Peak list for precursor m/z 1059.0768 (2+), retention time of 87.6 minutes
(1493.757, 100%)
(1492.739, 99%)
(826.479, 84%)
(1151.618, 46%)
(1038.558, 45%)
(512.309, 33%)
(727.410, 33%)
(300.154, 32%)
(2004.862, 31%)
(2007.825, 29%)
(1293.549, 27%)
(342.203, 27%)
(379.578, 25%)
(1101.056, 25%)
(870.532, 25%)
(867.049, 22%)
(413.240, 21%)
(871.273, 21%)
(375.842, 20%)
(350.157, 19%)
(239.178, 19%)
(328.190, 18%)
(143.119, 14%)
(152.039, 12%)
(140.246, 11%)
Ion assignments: 727.410 (y7) | 826.479 (y8) | 1038.558 (y10) | 512.309 (b5) | 143.119 (a2) | 300.154 (internal GEI) | 342.203 (internal LDL)
Rank 1: AVLDLLPEDLPDVPGGEIVR [0.90]
PTMs: none
Molecular formula: C95H157N23O31
Monoisotopic mass: 2116.1416 Da
Precursor error: -1.2 ppm
Intensity explained: 32%
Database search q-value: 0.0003
Protein match: Amidohydrolase YtcJ (MMYC01_201482, A0A175WE02)
Residues: 230-249
Taxon: Madurella mycetomatis
Measured neutral mass: 2116.139 Da

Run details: The sample derives from Madurella mycetomatis. Experimental condition: strain: MM55; material: mycelia; treatment: iron limitation; time: 7 days; medium: iron-deplete yeast nitrogen base with glucose and glutamine, pH 6.5; extract: SDS lysate, FASP tryptic digest. For digestion, trypsin was used. Note that the data were acquired on Q Exactive with HCD fragmentation.